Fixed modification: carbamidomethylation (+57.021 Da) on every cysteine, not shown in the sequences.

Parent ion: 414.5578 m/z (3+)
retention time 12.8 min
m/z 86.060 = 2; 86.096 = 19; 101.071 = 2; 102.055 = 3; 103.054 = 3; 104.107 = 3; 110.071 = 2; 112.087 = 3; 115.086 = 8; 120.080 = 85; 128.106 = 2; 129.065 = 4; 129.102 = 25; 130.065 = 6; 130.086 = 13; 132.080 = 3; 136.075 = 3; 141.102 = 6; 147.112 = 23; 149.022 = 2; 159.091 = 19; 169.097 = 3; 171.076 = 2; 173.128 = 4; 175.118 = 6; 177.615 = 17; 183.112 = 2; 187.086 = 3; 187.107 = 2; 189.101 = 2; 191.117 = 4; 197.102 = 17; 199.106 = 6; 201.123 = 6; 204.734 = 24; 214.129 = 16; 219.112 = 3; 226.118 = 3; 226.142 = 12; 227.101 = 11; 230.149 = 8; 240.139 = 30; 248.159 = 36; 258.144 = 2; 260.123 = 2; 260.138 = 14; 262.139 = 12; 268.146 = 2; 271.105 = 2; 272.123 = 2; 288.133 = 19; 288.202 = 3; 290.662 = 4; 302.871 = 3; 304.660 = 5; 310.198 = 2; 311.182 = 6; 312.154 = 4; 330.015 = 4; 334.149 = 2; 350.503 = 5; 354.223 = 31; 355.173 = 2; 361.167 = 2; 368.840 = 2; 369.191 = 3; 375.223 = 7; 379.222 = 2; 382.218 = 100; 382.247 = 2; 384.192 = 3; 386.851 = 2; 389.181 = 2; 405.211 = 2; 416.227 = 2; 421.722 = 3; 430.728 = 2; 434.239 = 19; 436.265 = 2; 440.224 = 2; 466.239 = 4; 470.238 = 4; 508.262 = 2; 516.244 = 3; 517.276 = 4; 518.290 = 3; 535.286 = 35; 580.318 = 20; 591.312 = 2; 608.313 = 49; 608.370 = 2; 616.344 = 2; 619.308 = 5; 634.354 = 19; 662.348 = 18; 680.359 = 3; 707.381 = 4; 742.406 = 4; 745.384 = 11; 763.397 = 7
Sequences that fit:
  GRPAPEVTWTK	high
Modified residues: none
Elemental formula: C56H88N16O16
Calculated mass: 1240.6564 Da
Precursor error: -3.9 ppm
Matched intensity: 63%
Protein: Titin (Ttn, A2ASS6)
Residues: 22591-22601
Protein's organism: Mus musculus
Neutral mass: 1240.652 Da
Order not shown by the fragments: G1-R2
Peaks accounted for:
102.055: E immonium
112.087: R-NH3 immonium
129.102: y1-H2O
130.086: y1-NH3
141.102: int PA-CO
147.112: y1
159.091: W immonium
169.097: int PA
173.128: int VT-CO
183.112: int VT-H2O
197.102: b2-NH3
199.106: int PE-CO
201.123: int VT
214.129: b2
227.101: int PE
230.149: y2-H2O
240.139: b5²⁺
248.159: y2
260.138: int TW-CO
268.146: y4²⁺
288.133: int TW
304.660: b6²⁺
311.182: b3
354.223: a4
382.218: b4
389.181: int TWT
416.227: y3-H2O
421.722: y7-H2O²⁺
430.728: y7²⁺
434.239: y3
516.244: int EVTW
517.276: y4-H2O
535.286: y4
580.318: a6
608.313: b6
616.344: y5-H2O
634.354: y5
707.381: b7
745.384: y6-H2O
763.397: y6

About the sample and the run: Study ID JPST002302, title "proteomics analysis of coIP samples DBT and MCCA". Sample origin: Mus musculus. Sample conditions: treatment: anti-DBT antibody pull-down. The protease used was trypsin. Tandem mass spectra were obtained on Q Exactive by means of HCD fragmentation.